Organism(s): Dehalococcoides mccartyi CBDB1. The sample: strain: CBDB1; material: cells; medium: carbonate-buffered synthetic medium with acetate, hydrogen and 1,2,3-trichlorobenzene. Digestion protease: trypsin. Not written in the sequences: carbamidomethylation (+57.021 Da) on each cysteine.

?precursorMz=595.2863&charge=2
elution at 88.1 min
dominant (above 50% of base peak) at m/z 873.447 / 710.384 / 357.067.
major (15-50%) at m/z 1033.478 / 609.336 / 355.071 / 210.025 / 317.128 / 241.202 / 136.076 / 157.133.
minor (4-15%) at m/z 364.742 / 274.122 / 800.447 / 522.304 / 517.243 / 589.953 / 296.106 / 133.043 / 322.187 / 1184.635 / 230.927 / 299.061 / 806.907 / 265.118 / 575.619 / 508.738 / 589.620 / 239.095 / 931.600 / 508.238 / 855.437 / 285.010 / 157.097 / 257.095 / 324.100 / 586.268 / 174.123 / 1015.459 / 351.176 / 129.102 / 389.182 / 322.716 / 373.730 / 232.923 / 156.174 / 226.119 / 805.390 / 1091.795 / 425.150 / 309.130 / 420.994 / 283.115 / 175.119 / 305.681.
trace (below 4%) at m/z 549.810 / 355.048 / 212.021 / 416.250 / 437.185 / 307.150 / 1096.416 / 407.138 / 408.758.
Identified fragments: 175.119 y1 +R, 322.187 y2 +F, 522.304 y4 +SI, 609.336 y5 +S, 710.384 y6 +T, 873.447 y7 +Y, 1033.478 y8 +C, 517.243 y8++, 157.097 b1 +(carb)-L, 317.128 b2 +C, 1015.459 b8, 855.437 y7-H2O, 508.238 y8-H2O++, 129.102 a1, 265.118 internal-YT, 296.106 internal-CY-CO, 324.100 internal-CY, 407.138 internal-CYT-H2O, 425.150 internal-CYT, 133.043 immonium C(cam), 136.076 immonium Y, 508.738 y8-H2O++ isotope
Best hit: (carb)-LCYTSSIFR 85%
Chemical formula: C52H80N14O16S
Mass error: -1.4 ppm
Intensity explained: 51%
Cleavages seen: 7 of 8
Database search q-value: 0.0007
Source protein: ATP phosphoribosyltransferase regulatory subunit (hisZ, Q3ZXL5)
Location: 103-111
Protein's organism: Dehalococcoides mccartyi
Neutral mass: 1188.558 Da